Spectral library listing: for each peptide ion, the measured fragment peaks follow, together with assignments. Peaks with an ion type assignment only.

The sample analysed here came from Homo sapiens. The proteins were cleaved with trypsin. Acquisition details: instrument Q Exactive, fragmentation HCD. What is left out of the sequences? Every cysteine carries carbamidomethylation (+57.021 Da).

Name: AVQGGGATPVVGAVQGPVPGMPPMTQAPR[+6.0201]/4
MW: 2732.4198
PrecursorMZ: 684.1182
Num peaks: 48
101.072 13 imm(Q)
104.054 15 imm(M)
127.087 7 internal GP-CO
143.118 11 a2
155.082 41 internal GP
157.098 2 internal VG
169.134 19 internal PV-CO
171.113 9 b2
186.088 5 internal QG
197.128 8 internal PV
200.140 4 internal VQ-CO
228.135 13 internal VQ
254.150 5 internal GPV
261.165 2 y2-NH3
278.192 4 y2
283.141 3 internal QGP
285.156 3 internal VQG
286.123 11 internal PGM
299.173 11 b3
349.230 4 y3
351.203 3 internal GPVP
356.192 5 b4
382.210 5 internal VQGP
383.176 3 internal PGMP
403.719 17 y7^2
413.218 7 b5
424.257 3 internal PVVGA
452.245 100 y8^2
477.293 4 y4
523.323 2 internal PVVGAV
541.275 5 b7
578.338 12 y5
594.802 18 y11^2
624.307 9 b8-H2O
626.301 3 internal PPMTQA
642.322 15 b8
709.380 10 y6
776.396 3 y15-H2O^2
806.431 39 y7
820.431 4 b10-H2O
838.447 11 b10
886.457 3 y8-NH3
903.484 62 y8
937.513 4 b11
994.529 6 b12
1065.570 7 b13
1091.553 6 y10
1188.600 32 y11
Certainty: probable, 90%

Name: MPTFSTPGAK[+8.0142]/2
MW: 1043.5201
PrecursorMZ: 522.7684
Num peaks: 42
104.053 88 imm(M)
120.081 16 imm(F)
137.117 13 y1-H2O
155.082 5 internal PG
155.127 14 y1
171.113 29 internal PT-CO
181.098 23 internal PT-H2O
199.108 26 internal PT
201.106 17 a2
208.154 2 y2-H2O
221.129 16 internal TF-CO
226.119 9 internal PGA
226.165 6 y2
229.101 10 b2
231.114 3 internal TF-H2O
249.124 5 internal TF
283.186 6 y3
312.138 5 b3-H2O
318.146 3 internal TFS-H2O
327.168 2 internal TPGA
328.166 7 internal PTF-H2O
330.149 14 b3
336.157 1 internal TFS
346.177 4 internal PTF
362.228 5 y4-H2O
380.239 100 y4
399.717 6 y8-H2O^2
433.209 2 internal PTFS
448.243 4 y9-H2O^2
457.248 65 y9^2
463.277 4 y5-H2O
481.287 14 y5
513.763 2 prec-H2O^2
534.259 2 internal PTFST
550.310 3 y6-H2O
568.319 41 y6
697.384 3 y7-H2O
715.388 61 y7
798.426 6 y8-H2O
816.436 79 y8
895.479 4 y9-H2O
913.489 41 y9
Certainty: secure, 99%

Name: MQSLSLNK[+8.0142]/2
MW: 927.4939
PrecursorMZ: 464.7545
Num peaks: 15
101.071 13 imm(Q)
104.053 100 imm(M)
137.117 25 y1-H2O
155.128 13 y1
235.146 7 y4^2
243.080 19 b2-NH3
260.108 25 b2
269.170 30 y2
288.154 9 internal SLS
382.256 13 y3
469.288 15 y4
582.370 10 y5
669.403 55 y6
780.426 12 y7-NH3
797.456 10 y7
Certainty: secure, 99%

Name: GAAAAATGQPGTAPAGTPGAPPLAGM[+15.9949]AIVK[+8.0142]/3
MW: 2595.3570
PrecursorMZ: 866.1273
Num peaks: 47
101.071 4 a2
127.087 4 internal PG-CO
129.066 7 b2
137.117 4 y1-H2O
155.082 31 internal PG
155.127 12 y1
159.077 4 internal TG
169.097 14 internal AP
186.088 6 internal GQ
198.124 10 internal QP-CO
200.103 16 b3
226.119 46 internal QP
243.146 5 a4
254.197 8 y2
256.131 4 internal PGT
271.139 16 b4
297.156 9 internal APAG
314.182 7 a5
323.172 8 internal PGAP
327.167 23 internal PGTA
342.177 21 b5
358.170 4 internal ATGQ
379.234 4 internal APPL
413.216 12 b6
462.276 8 y9^2
478.805 31 y10-CH4SO^2
495.252 6 internal PGTAPA
496.248 7 b7-H2O
510.804 100 y10^2
514.259 7 b7
553.276 7 b8-H2O
571.286 6 b8
623.359 25 y13^2
642.369 9 y6
681.327 12 b9-H2O
699.341 12 b9
713.409 9 y7
923.555 18 y9
940.507 7 y21-H2O^2
941.009 10 y21-NH3^2
956.598 28 y10-CH4SO
1007.483 11 b13-H2O
1020.603 80 y10
1025.501 16 b13
1148.654 6 y12
1181.719 18 y13-CH4SO
1245.712 38 y13
Certainty: secure, 99%